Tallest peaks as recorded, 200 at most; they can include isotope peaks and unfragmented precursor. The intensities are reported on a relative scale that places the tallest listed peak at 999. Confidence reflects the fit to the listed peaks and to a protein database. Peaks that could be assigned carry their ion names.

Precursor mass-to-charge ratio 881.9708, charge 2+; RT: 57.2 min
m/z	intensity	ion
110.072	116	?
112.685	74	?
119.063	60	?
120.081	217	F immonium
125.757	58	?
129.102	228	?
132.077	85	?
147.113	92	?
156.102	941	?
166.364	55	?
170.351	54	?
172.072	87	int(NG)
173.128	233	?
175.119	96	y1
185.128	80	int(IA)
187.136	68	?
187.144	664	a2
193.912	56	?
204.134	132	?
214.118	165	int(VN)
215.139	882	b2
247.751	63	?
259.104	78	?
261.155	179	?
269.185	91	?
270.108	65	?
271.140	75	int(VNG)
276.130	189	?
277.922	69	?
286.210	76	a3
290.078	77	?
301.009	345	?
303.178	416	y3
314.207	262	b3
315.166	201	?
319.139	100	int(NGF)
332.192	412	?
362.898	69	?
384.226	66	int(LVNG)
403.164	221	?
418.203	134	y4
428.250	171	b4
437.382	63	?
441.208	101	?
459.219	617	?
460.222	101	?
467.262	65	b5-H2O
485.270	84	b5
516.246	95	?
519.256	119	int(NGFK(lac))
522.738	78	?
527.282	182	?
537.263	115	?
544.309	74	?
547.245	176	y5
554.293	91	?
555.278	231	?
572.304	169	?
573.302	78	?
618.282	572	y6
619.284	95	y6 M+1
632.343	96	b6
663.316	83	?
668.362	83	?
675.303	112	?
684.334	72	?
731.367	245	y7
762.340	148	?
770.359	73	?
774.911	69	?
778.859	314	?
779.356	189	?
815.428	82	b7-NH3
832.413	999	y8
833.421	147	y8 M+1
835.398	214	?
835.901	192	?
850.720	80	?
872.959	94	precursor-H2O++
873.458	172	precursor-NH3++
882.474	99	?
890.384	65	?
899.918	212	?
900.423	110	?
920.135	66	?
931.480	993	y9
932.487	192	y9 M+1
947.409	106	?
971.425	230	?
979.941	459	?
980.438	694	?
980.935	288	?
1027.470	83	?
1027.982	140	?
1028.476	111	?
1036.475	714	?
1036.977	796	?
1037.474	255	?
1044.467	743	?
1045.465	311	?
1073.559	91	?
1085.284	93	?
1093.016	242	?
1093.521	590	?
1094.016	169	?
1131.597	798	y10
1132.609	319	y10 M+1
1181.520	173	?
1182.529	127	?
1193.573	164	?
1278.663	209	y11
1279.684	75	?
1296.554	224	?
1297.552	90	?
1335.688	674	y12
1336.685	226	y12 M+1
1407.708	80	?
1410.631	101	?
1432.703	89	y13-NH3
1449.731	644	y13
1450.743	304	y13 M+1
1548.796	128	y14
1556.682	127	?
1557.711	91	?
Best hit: TLVNGFK(lac)VTIAEDGAR, probability 0.90
PTMs: lactylation on K7
Formula: C77H127N21O26
Calculated monoisotopic mass: 1761.9261 Da
Share of listed intensity explained: 41%
Protein: Phosphate carrier protein, mitochondrial (LOC113204863, A0A6J1S5R2)
Position in protein: 89-104
Precursor neutral mass: 1761.927 Da
Stretches of unproven order: T1-L2, G14-A15

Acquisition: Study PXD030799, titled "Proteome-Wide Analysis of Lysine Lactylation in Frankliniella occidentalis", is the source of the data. Origin (species): Frankliniella sp. BIOUG14947-G11. Sample conditions: material: whole insect; extract: anti-lactyllysine immunoaffinity enrichment. Cleavage enzyme: trypsin. Setup: Q Exactive HF, HCD.